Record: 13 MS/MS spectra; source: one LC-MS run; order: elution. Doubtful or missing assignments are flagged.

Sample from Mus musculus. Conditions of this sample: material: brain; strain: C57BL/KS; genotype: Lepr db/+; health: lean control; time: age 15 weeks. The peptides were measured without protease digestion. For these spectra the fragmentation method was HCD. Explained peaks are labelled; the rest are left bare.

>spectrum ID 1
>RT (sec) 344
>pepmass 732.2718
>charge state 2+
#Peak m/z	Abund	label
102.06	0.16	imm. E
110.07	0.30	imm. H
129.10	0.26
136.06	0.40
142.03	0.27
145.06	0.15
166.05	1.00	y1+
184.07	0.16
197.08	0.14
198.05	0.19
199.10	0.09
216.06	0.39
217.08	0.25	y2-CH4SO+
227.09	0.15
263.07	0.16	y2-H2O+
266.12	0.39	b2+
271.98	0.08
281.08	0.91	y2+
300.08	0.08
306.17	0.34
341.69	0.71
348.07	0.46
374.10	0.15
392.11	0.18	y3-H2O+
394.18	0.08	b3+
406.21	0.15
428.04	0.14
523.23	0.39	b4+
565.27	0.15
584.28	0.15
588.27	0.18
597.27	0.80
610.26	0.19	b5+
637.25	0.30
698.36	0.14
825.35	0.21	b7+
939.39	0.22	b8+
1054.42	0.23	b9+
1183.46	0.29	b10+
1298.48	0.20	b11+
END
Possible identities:
* HQQESTNNDEDM(ox): 0.99
Chemical formula: C54H82N18O28S
Matched intensity: 46%
Source protein: Proenkephalin-A (Penk, P22005)

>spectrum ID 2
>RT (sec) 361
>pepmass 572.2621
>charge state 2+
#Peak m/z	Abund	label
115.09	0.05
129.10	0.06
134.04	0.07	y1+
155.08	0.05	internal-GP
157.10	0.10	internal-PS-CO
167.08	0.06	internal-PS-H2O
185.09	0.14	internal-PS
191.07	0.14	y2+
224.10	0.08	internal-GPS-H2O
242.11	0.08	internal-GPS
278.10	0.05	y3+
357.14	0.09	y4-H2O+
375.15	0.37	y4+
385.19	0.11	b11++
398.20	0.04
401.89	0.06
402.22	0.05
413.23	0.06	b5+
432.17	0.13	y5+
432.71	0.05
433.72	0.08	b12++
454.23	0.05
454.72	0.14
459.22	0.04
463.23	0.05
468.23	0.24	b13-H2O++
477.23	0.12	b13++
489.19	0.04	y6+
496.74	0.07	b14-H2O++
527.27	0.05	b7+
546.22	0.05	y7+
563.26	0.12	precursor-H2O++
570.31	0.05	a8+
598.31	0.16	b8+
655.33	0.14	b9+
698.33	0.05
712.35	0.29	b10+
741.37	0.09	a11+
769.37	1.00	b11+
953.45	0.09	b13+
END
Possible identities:
* AGGARGGAGGGPSGD: 0.99
Chemical formula: C43H70N18O19
Matched intensity: 87%
Source protein: Neurogranin (Nrgn, P60761)

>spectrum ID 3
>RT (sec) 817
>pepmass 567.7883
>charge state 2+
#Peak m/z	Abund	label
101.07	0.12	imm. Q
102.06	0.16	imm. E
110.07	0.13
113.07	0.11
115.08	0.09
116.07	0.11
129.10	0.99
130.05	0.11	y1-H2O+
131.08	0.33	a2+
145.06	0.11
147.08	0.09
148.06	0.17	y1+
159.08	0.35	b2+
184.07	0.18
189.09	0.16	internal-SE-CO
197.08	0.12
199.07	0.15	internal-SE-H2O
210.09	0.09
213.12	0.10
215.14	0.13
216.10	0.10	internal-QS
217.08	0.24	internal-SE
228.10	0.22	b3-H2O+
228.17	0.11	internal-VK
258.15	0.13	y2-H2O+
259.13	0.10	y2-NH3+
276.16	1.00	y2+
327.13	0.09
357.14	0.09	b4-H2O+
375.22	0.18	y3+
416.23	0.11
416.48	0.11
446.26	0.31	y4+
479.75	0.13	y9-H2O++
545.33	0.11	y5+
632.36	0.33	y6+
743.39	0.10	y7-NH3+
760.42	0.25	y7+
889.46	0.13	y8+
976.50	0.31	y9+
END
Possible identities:
* ASSEQSVAVKE: 0.99
Chemical formula: C46H79N13O20
Matched intensity: 68%
Source protein: Brain acid soluble protein 1 (Basp1, Q91XV3)

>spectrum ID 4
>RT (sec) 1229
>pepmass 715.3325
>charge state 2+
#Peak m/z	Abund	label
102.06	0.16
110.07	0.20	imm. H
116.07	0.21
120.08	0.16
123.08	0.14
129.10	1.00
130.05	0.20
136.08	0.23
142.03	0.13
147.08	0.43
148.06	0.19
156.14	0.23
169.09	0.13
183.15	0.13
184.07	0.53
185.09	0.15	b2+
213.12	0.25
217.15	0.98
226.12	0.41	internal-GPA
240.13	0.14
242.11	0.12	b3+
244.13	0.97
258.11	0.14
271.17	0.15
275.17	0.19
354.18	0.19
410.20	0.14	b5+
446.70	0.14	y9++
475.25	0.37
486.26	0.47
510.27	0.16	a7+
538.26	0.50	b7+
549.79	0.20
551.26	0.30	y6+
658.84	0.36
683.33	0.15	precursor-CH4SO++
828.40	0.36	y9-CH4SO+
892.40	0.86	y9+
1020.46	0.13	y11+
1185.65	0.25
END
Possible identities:
* PSGPAGAPPM(ox)PGGPHS: 0.90
Chemical formula: C61H92N18O20S
Matched intensity: 30%
Source protein: MAPK-interacting and spindle-stabilizing protein-like (Mapk1ip1l, Q8BH93)

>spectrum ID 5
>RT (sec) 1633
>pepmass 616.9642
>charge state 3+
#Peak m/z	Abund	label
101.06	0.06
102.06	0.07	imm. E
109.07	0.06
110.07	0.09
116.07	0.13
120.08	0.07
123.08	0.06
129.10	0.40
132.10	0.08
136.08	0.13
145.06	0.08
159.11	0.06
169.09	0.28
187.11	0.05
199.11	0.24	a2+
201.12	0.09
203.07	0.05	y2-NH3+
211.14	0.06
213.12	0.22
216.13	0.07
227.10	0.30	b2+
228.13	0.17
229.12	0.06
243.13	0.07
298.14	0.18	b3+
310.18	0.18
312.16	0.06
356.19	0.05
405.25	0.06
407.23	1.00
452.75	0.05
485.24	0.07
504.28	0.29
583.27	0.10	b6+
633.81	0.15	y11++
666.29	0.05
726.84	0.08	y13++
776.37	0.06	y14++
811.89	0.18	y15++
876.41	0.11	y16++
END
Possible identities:
* PEAVADVRQSVDM(ox)SKNS: 0.90
Chemical formula: C74H125N23O30S
Matched intensity: 27%
Source protein: Adrenodoxin, mitochondrial (Fdx1, P46656)

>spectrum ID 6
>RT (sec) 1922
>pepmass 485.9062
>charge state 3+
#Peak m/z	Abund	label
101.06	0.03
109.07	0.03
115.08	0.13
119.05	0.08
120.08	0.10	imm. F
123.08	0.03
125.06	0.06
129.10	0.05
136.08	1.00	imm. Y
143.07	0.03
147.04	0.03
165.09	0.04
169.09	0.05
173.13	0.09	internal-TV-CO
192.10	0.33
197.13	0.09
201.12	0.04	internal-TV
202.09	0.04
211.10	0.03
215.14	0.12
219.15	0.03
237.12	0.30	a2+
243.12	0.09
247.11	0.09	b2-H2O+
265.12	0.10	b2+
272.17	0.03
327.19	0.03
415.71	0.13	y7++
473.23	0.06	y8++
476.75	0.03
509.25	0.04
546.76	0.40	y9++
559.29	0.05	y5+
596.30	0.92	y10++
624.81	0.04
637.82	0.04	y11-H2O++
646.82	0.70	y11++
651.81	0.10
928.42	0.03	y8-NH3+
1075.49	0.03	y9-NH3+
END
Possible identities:
* YTVFDRDNNRVG: 0.99
Chemical formula: C62H94N20O21
Matched intensity: 72%
Source protein: Cathepsin D (Ctsd, P18242)

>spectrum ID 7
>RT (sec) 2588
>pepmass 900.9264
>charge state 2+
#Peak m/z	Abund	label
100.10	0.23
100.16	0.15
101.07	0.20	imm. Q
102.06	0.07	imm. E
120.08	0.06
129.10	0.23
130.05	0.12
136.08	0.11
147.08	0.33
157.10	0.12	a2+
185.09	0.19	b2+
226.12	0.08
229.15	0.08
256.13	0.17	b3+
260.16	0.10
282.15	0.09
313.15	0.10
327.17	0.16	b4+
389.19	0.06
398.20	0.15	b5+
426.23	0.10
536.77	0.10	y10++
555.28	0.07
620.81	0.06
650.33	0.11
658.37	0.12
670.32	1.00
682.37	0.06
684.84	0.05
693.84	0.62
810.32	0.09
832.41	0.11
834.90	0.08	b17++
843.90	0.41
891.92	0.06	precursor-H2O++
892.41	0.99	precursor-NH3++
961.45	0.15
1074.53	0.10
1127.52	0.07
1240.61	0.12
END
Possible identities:
* (ac)-AAAAAMAEQEGARNGARN: 0.90
Chemical formula: C70H117N27O27S
Matched intensity: 31%
Source protein: Golgi to ER traffic protein 4 homolog (Get4, Q9D1H7)

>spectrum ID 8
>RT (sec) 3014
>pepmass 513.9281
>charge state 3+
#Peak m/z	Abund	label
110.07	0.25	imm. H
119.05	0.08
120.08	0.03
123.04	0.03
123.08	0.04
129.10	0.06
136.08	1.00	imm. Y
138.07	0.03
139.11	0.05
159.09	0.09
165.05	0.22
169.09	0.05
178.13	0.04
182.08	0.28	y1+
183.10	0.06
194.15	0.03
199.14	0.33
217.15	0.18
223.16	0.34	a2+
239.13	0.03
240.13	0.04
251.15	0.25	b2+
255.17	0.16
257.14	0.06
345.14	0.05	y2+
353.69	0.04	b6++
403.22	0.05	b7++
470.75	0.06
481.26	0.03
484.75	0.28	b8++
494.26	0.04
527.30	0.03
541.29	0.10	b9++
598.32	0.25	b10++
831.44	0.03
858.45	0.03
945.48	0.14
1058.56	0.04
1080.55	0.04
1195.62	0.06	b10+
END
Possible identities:
* HISPDRVYINYY: 0.99
Chemical formula: C72H102N18O20
Matched intensity: 59%
Source protein: Macrophage migration inhibitory factor (Mif, P34884)

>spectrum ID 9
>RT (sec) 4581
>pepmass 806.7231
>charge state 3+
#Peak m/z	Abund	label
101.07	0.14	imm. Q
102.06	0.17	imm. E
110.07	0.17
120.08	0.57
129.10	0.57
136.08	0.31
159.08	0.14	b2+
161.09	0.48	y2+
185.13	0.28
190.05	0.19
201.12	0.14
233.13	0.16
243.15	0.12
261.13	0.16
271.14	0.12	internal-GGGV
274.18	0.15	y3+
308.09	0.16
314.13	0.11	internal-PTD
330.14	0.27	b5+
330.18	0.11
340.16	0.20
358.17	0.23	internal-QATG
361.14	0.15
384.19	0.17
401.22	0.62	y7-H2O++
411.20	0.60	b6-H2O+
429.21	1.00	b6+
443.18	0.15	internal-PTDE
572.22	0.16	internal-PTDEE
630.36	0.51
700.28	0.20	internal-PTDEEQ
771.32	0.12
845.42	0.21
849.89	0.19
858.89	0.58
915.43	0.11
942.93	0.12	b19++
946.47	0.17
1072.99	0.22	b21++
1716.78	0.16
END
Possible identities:
* ASGGGVPTDEEQATGLEREIM(ox)IAA: 0.90
Chemical formula: C99H164N28O40S
Matched intensity: 47%

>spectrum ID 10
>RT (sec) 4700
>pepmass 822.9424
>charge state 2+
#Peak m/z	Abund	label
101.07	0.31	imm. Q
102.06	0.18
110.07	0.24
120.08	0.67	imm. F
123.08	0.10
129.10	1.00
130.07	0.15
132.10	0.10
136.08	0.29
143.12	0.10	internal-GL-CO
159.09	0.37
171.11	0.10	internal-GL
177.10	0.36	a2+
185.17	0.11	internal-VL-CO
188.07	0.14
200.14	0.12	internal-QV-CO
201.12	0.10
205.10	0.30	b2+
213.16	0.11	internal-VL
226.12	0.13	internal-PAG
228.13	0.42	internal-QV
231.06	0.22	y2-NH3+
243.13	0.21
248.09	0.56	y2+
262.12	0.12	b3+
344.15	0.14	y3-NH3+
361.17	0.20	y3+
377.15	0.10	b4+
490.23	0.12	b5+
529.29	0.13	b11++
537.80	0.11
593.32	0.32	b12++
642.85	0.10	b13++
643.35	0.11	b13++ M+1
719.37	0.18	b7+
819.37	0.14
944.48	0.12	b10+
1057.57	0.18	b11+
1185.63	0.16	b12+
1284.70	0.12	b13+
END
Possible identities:
* GFGDLKTPAGLQVLND: 0.90
Chemical formula: C73H117N19O24
Matched intensity: 64%

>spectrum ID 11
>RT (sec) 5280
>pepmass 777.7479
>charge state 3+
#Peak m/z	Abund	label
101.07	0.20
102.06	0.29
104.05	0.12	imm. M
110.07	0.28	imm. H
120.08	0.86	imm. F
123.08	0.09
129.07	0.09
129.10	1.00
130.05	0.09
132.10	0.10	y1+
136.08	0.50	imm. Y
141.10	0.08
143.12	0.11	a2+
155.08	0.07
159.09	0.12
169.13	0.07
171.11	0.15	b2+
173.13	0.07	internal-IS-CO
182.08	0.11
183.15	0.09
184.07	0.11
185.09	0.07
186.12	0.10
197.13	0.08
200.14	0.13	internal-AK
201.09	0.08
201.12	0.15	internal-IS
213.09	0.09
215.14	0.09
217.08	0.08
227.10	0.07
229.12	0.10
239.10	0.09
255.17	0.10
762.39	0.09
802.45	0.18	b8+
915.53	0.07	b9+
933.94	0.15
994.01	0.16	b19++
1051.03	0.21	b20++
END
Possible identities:
* VAAKFDGILGM(ox)GYPHISVNNVL: 0.90
Chemical formula: C106H167N27O30S
Matched intensity: 46%

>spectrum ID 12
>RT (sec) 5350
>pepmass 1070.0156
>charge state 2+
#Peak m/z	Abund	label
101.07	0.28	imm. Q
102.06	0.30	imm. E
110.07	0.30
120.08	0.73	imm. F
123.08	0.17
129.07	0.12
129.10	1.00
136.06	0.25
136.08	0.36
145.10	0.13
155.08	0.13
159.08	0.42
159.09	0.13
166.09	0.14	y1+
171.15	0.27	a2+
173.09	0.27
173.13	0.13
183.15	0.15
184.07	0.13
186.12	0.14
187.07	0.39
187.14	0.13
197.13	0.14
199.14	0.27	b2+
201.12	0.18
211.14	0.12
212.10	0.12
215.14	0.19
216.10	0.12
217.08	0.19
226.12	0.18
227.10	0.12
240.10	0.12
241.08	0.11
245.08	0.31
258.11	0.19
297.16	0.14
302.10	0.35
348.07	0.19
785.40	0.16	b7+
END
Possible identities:
* VVEDDKVGTDMLEEQITAF: 0.60

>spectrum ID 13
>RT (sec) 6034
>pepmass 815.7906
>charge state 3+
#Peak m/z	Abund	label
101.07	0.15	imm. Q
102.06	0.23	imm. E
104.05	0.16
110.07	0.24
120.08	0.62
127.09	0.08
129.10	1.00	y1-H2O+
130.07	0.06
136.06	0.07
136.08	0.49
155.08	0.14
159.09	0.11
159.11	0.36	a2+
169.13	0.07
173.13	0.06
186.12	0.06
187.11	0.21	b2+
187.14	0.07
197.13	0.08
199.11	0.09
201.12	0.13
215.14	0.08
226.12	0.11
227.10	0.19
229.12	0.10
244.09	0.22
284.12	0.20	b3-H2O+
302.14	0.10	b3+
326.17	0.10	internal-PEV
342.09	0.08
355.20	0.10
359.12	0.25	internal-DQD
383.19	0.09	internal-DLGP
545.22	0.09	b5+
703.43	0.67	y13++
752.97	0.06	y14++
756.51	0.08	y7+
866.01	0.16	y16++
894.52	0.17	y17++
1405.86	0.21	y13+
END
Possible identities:
* SVDQDLGPEVPPENVLGALLRVK: 0.90
Chemical formula: C108H181N29O35
Matched intensity: 55%
Source protein: ProSAAS (Pcsk1n, Q9QXV0)